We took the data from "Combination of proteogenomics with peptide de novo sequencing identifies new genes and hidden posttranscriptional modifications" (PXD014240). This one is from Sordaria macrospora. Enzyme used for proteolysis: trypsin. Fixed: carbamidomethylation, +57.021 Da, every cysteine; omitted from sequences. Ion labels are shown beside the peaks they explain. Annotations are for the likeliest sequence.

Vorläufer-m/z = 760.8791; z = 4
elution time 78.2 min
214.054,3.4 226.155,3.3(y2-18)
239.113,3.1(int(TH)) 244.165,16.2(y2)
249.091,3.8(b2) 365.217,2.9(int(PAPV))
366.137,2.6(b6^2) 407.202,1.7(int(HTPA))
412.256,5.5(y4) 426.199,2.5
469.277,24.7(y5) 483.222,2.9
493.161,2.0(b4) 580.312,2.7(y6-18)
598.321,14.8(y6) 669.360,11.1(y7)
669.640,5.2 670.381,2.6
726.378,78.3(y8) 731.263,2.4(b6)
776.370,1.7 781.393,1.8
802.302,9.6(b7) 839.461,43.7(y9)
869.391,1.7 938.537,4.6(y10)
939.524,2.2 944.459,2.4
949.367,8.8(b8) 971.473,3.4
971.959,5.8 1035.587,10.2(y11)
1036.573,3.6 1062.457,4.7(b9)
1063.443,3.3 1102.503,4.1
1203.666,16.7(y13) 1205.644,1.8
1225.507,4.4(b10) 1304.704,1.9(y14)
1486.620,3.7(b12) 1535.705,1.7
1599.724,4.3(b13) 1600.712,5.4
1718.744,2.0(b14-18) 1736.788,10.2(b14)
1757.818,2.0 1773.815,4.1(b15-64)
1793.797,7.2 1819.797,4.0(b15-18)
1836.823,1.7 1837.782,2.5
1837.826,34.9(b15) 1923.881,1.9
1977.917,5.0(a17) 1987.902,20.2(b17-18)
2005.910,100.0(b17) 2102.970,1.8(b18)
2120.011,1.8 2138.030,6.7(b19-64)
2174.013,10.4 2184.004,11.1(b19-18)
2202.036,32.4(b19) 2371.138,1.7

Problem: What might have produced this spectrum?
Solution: TM(ox)EDTHAFLYNFLHTPAPVLGAEGPAPK
Conf.: secure, 99%
Competing matches: none found